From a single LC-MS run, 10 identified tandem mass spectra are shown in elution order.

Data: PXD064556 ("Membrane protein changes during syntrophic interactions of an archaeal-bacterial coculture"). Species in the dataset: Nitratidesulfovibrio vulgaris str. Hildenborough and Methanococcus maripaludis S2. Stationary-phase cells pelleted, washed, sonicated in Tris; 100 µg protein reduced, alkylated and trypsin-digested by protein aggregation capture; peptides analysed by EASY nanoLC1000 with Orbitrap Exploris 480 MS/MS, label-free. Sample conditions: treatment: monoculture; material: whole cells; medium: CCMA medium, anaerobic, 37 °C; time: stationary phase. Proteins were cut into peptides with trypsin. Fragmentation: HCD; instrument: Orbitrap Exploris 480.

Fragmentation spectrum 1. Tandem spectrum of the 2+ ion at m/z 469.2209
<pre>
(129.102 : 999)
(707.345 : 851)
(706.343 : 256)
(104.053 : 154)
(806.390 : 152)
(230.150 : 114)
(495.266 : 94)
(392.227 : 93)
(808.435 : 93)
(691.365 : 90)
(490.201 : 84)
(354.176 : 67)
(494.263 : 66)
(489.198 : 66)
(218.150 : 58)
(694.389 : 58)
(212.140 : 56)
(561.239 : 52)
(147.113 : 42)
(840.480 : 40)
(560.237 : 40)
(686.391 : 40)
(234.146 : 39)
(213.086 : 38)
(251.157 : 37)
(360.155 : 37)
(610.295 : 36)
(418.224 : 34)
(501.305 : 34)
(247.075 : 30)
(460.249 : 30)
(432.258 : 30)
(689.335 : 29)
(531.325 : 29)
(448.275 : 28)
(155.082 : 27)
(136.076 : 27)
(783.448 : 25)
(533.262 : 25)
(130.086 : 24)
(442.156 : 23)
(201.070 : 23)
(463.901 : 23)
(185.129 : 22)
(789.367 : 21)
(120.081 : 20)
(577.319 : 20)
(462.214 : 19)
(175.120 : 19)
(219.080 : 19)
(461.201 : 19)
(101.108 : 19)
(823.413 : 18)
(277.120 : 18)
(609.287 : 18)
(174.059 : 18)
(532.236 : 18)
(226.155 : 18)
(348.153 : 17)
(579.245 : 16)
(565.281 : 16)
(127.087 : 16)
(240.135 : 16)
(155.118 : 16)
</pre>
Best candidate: MDNETISK (0.90)
Peak assignments:
y1-H2O	129.102
immonium M	104.053
y7	806.390
y6	691.365
y1	147.113
y2	234.146
b2	247.075
y4	448.275
y1-NH3	130.086
y7-NH3	789.367
y5	577.319
a2	219.080
immonium K	101.108

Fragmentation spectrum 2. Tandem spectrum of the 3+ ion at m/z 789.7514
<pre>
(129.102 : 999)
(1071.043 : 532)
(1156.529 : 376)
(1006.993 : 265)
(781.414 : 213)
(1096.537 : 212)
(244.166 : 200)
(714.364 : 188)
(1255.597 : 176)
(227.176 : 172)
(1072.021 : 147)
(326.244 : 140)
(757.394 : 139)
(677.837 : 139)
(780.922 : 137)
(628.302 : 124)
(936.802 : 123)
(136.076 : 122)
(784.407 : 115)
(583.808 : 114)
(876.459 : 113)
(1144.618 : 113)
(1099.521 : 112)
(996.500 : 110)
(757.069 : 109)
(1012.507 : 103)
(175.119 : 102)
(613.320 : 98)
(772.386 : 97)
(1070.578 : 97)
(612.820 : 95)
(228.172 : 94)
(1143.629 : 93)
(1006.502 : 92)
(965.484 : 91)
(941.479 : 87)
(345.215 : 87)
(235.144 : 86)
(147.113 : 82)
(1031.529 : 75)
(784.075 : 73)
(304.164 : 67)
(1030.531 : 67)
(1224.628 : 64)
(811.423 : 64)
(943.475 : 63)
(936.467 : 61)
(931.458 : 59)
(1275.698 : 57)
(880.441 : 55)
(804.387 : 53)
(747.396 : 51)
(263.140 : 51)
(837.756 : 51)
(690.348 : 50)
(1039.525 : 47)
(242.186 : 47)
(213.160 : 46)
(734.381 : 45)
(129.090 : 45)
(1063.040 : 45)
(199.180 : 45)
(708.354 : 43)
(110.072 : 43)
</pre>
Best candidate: VKKMEEEGVIKGYSVMVDTPK (0.99)
Peak assignments:
y1-H2O	129.102
b14-NH3^2	781.414
y10	1096.537
y2	244.166
b14-H2O^2	780.922
immonium Y	136.076
precursor-NH3^3+i	784.407
y8	876.459
b9-H2O	1012.507
y11^2+i	613.320
y7-NH3	772.386
y11^2	612.820
b2	228.172
b10	1143.629
y18^2	1006.502
y3	345.215
y1	147.113
b9+i	1031.529
precursor-NH3^3	784.075
b9	1030.531
y11	1224.628
b8	931.458
y14^2	747.396
y6	690.348
y9	1039.525

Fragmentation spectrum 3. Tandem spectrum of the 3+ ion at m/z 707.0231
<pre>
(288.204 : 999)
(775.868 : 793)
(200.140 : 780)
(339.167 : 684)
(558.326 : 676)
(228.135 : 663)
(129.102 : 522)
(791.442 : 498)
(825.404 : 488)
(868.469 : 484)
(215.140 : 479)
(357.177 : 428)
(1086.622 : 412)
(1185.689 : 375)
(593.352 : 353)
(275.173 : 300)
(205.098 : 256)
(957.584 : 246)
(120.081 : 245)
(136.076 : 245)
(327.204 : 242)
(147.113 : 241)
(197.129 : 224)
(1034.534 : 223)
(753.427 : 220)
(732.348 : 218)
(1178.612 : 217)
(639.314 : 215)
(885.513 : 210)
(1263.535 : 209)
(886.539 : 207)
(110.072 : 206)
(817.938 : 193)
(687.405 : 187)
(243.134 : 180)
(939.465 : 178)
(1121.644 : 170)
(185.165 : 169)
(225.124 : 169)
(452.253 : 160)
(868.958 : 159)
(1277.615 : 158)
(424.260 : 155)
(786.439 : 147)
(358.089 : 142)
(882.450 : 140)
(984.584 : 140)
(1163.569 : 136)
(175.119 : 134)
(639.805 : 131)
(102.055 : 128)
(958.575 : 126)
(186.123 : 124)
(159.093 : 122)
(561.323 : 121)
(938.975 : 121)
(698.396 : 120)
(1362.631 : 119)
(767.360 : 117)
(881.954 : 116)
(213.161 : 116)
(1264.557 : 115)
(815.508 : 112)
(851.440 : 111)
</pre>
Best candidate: ELNLVSWNENEPKYDIR (0.99)
Peak assignments:
y2	288.204
y12^2	775.868
internal LN-CO	200.140
b3-H2O	339.167
internal LN	228.135
y6	791.442
y13^2	825.404
a2	215.140
b3	357.177
immonium Y	136.076
internal NLV	327.204
y8	1034.534
y11^2	732.348
y10^2	639.314
b2	243.134
b8-NH3	939.465
internal LV-CO	185.165
b2-H2O	225.124
b4-H2O	452.253
y10	1277.615
y14^2+i	882.450
y9	1163.569
y1	175.119
a1	102.055
immonium W	159.093
y15^2	938.975
y12-NH3^2	767.360
y14^2	881.954
internal LV	213.161

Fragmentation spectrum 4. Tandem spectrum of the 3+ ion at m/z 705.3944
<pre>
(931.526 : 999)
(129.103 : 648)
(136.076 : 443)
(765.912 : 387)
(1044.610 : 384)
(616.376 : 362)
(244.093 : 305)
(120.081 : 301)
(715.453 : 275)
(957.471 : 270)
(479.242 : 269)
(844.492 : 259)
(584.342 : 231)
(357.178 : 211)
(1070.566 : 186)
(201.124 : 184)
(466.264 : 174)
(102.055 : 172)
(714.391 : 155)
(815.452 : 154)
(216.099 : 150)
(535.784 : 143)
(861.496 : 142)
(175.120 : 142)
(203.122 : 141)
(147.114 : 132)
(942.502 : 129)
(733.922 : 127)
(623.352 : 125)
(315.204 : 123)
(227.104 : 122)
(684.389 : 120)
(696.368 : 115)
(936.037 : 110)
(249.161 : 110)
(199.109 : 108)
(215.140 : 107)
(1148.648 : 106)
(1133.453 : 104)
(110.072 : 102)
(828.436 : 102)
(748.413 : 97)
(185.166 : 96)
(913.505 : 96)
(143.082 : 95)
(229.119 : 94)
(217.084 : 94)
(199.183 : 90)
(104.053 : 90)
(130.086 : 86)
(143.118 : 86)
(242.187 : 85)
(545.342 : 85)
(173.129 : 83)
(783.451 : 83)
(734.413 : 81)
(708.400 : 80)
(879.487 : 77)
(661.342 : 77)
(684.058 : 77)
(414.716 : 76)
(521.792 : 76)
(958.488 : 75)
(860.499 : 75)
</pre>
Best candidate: NELKVPM[Oxidation]ELISEVAELKR (0.99)
Peak assignments:
y8	931.526
y13^2	765.912
y9	1044.610
y5	616.376
b2	244.093
y6	715.453
b8	957.471
b8^2	479.242
y7	844.492
b5	584.342
b3	357.178
b9	1070.566
internal IS	201.124
y8^2	466.264
immonium E	102.055
y14^2	815.452
a2	216.099
b9^2	535.784
y1	175.120
y13-CH4SO^2	733.922
precursor-CH4SO^3+i	684.389
y16^2	936.037
b7	828.436
y8-H2O	913.505
internal EV	229.119
internal SE	217.084
immonium M	104.053
internal LK	242.187
y4	545.342
internal IS-CO	173.129
y14-CH4SO^2	783.451
y15^2	879.487
precursor-CH4SO^3	684.058
b7^2	414.716

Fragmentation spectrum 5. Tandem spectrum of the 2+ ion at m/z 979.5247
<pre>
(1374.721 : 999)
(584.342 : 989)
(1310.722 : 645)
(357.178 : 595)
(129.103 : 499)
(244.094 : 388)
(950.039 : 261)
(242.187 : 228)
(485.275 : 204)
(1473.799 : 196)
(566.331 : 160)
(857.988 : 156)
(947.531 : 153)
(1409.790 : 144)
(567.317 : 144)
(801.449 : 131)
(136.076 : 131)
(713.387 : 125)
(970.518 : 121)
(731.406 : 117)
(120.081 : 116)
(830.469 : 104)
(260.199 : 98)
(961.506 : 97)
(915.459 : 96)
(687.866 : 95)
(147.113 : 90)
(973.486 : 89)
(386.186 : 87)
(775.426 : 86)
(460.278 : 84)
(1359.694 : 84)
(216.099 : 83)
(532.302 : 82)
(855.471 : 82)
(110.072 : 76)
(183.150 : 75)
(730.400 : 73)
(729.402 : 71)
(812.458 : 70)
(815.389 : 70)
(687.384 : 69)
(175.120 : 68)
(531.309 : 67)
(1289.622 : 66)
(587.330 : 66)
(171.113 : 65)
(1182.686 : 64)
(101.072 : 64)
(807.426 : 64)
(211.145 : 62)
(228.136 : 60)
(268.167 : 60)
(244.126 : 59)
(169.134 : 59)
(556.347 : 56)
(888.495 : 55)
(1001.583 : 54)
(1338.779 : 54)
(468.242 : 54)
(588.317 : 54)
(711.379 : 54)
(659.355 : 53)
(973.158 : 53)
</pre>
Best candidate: NELKVPM[Oxidation]ELISEVAELK (0.90)
Peak assignments:
y12	1374.721
b5	584.342
y12-CH4SO	1310.722
b3	357.178
y1-H2O	129.103
b2	244.094
y2-H2O	242.187
b4	485.275
y13	1473.799
b5-H2O	566.331
y15^2	857.988
precursor-CH4SO^2	947.531
y13-CH4SO	1409.790
b5-NH3	567.317
y14^2	801.449
precursor-H2O^2	970.518
y2	260.199
y12^2	687.866
y1	147.113
y7	775.426
y4	460.278
a2	216.099
internal VA	171.113
a5	556.347
y9	1001.583
b4-NH3	468.242

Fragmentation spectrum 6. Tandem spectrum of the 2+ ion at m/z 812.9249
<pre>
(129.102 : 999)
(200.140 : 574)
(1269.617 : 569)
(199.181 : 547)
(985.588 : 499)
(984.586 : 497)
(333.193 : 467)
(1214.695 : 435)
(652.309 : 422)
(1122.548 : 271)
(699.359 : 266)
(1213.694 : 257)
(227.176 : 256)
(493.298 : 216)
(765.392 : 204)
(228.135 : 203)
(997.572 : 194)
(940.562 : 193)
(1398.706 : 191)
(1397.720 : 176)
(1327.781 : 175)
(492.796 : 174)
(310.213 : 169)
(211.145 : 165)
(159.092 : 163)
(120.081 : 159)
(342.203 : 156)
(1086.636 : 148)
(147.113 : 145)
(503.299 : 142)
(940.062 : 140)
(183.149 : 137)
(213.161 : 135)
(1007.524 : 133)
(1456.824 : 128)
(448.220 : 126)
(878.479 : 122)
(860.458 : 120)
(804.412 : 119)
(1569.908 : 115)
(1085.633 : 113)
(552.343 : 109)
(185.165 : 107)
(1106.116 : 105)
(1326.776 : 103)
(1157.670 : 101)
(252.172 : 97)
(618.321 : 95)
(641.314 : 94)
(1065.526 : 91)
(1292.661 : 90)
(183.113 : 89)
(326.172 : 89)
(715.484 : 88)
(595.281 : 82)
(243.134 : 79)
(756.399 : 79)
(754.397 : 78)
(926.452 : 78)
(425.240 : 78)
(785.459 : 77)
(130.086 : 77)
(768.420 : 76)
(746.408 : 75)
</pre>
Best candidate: NLKFDELIGFDWK (0.99)
Peak assignments:
y1-H2O	129.102
a2	200.140
y10	1269.617
y2	333.193
y5	652.309
y9	1122.548
y11^2	699.359
y6	765.392
b2	228.135
y11	1397.720
immonium W	159.092
immonium F	120.081
y1	147.113
b4	503.299
y8	1007.524
y3	448.220
y7	878.479
b7	860.458
precursor-NH3^2	804.412
b5	618.321
b11	1292.661
y1-NH3	130.086
Probable second peptide in the scan: LLDTDPLVLEIGATPGDVVKITR, charge 3, m/z 812.47; its peaks: b2 227.176, b3 342.203, y6 715.484, b7 768.420, y9 984.586, y10 1085.633, y12 1213.694, y13 1326.776

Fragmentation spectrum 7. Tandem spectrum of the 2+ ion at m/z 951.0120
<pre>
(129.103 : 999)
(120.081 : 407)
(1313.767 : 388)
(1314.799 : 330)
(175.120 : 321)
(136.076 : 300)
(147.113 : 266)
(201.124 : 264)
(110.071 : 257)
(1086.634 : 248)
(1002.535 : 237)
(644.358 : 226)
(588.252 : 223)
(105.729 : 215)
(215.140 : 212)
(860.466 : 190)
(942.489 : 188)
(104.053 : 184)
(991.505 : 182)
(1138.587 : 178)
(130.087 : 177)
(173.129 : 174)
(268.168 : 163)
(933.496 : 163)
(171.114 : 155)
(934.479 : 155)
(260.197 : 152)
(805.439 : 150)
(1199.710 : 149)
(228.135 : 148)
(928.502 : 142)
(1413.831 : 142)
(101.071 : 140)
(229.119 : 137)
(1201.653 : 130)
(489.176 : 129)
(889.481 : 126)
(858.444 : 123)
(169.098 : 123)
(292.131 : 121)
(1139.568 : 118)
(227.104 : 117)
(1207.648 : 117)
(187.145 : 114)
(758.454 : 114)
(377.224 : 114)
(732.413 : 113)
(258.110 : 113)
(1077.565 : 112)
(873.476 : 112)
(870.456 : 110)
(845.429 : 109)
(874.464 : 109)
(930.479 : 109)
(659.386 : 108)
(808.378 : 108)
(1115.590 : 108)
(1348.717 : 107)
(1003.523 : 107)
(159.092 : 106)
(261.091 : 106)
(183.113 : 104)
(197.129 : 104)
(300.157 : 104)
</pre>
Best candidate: MENNVNIDEIVEKLLK (0.90)
Peak assignments:
y1-H2O	129.103
y11	1313.767
y1	147.113
y9	1086.634
precursor-NH3^2	942.489
immonium M	104.053
y1-NH3	130.087
y2	260.197
b4	489.176
b2	261.091

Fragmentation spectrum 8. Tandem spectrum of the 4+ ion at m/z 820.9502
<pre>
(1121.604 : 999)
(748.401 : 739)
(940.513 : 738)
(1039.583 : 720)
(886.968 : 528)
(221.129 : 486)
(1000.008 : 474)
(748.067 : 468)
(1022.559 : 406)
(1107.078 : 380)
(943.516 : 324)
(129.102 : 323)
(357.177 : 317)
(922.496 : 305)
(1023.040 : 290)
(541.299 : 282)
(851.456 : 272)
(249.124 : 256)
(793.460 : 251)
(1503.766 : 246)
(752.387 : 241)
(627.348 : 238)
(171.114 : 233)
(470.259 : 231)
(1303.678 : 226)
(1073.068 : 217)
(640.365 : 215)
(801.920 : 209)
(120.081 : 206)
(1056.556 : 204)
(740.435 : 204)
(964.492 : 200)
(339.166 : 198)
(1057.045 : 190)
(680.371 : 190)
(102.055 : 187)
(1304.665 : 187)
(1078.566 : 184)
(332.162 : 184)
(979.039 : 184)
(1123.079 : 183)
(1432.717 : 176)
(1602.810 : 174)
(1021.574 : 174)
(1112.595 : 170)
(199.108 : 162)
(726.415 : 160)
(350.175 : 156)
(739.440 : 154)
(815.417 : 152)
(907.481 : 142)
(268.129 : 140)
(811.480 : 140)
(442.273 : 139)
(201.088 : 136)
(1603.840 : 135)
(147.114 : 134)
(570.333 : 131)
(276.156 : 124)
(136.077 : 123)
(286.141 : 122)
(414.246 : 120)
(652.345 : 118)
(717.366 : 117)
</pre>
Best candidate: EALGKAAGLEVPTSAIAVVAEGSADELKDLVEK (0.99)
Peak assignments:
y22^2	1121.604
y22^3+i	748.401
b10	940.513
b11	1039.583
y17^2	886.968
y22^3	748.067
y20^2	1022.559
y18^2	943.516
y1-H2O	129.102
internal PTSA	357.177
b10-H2O	922.496
internal PTSAIA	541.299
y16^2	851.456
b9-H2O	793.460
y14	1503.766
y14^2	752.387
internal LG	171.114
y12	1303.678
y21^2	1073.068
y15^2	801.920
b8-H2O	680.371
a1	102.055
y19^2	979.039
y13	1432.717
y15	1602.810
b11-H2O	1021.574
y22-H2O^2	1112.595
internal PT	199.108
internal PTS-H2O	268.129
b9	811.480
b2	201.088
y1	147.114
b6	570.333
y2	276.156
internal PTS	286.141
y7-NH3^2	414.246
y12^2	652.345

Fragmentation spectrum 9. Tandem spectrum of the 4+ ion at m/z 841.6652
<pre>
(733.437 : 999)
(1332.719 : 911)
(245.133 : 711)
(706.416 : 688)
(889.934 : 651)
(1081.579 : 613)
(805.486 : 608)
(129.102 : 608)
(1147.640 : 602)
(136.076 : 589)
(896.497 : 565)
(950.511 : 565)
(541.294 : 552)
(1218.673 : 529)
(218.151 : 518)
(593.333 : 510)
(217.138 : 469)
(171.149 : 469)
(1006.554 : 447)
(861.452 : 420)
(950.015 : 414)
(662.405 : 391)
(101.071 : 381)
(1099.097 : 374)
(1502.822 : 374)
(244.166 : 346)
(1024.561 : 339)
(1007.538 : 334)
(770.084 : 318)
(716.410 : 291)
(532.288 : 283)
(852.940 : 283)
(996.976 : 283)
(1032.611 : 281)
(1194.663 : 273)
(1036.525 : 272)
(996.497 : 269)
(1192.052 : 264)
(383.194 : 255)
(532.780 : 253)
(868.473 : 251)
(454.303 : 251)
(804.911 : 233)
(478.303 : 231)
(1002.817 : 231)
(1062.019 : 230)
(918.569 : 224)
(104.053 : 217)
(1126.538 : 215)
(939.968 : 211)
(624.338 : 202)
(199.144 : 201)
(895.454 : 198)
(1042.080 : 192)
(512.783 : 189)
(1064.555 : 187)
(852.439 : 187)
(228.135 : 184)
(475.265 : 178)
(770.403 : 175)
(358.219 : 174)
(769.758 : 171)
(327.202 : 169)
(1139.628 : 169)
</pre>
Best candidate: MLIPGLDGAIMEMNVGEERELDLTAENAFGK (0.90)
Peak assignments:
b2	245.133
y16^2	889.934
y1-H2O	129.102
y9	950.511
a2	217.138
y15-H2O^2+i	852.940
y18^2	996.497
y21^2	1192.052
b9	868.473
y28^3	1002.817
y19^2	1062.019
immonium M	104.053
y20^2	1126.538
y15-H2O^2	852.439
b3	358.219

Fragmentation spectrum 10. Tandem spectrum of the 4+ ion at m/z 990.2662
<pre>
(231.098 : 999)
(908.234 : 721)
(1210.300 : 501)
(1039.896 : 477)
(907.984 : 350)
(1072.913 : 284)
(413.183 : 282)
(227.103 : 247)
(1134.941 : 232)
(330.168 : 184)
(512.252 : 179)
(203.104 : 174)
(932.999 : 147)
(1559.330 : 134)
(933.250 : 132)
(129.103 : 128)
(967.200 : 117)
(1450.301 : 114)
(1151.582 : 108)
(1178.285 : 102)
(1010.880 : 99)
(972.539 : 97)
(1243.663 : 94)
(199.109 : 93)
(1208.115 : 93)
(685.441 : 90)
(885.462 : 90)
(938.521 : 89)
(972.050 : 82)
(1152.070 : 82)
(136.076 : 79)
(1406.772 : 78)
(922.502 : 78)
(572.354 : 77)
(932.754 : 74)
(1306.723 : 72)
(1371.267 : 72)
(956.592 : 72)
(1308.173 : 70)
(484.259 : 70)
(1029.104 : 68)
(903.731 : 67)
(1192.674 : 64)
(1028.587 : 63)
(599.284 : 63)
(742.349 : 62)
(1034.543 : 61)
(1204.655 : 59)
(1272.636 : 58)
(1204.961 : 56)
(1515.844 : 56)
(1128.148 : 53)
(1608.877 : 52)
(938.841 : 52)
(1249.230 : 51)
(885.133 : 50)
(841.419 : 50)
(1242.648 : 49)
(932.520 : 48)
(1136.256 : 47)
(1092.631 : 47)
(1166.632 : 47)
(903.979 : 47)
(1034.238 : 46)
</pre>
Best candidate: TEVPEWVSMSAEDIEAKIVEMAKDGKQSAIIGNILR (0.99)
Peak assignments:
b2	231.098
y33^4+i	908.234
y33^3	1210.300
y29^3	1039.896
y33^4	907.984
y30^3	1072.913
internal PEW	413.183
internal PE	227.103
y31^3	1134.941
b3	330.168
internal VPEW	512.252
a2	203.104
y34^4+i	932.999
y29^2	1559.330
y34^4+2i	933.250
y27^3	967.200
y27^2	1450.301
y28^3	1010.880
internal PE-CO	199.109
y6	685.441
y18^2	972.050
y26^2	1406.772
y17^2	922.502
y5	572.354
y34^4	932.754
y24^2	1306.723
y25^2	1371.267
y9	956.592
y22^2	1192.674
y19^2	1028.587
internal PEWVS	599.284
b6	742.349
y28^2	1515.844
y21^2	1128.148
y30^2	1608.877
y23^2	1249.230
b7	841.419
y20^2	1092.631